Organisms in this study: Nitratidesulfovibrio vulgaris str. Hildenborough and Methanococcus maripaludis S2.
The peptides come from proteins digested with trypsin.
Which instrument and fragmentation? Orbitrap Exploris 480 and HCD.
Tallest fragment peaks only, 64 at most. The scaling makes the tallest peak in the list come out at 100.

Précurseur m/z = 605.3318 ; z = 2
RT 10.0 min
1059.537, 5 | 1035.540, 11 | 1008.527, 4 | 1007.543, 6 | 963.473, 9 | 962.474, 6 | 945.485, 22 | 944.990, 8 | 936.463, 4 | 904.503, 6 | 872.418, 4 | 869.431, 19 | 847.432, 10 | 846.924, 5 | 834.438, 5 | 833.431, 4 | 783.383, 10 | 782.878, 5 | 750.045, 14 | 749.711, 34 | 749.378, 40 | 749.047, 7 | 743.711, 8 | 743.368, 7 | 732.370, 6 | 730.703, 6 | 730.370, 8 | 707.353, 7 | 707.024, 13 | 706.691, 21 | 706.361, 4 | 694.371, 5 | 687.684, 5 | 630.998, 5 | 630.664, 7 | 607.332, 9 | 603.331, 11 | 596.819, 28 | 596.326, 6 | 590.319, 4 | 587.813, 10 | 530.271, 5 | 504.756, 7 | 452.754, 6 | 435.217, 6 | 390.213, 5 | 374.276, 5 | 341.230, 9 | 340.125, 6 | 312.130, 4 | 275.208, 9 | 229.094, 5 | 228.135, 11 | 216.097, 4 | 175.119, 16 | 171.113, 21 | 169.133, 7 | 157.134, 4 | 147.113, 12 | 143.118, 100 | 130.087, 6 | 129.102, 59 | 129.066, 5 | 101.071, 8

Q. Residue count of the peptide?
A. Residue count: 10.

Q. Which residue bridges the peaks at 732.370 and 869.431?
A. Observed 137.061, residue mass 137.059, matched to histidine (H).

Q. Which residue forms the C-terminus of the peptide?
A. Arginine (R).

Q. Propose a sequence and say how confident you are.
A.
1) AIRHESPLMR [0.99]

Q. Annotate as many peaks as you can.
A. 157.134 = a2, 175.119 = y1, 341.230 = b3, 435.217 = y7^2+, 452.754 = b8^2+, 504.756 = y8-17^2+, 596.326 = parent-18^2+, 596.819 = parent-17^2+, 603.331 = y5, 607.332 = b5, 694.371 = b6, 732.370 = y6, 869.431 = y7, 904.503 = b8, 1007.543 = a9, 1035.540 = b9

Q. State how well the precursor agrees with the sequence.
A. The expected m/z is 605.3297, making the error +3.5 ppm.

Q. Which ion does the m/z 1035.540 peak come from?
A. Peak at m/z 1035.540, assigned b9: the first 9 residues (AIRHESPLM), charge 1+.

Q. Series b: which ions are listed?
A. b3, b5, b6, b8 and b9.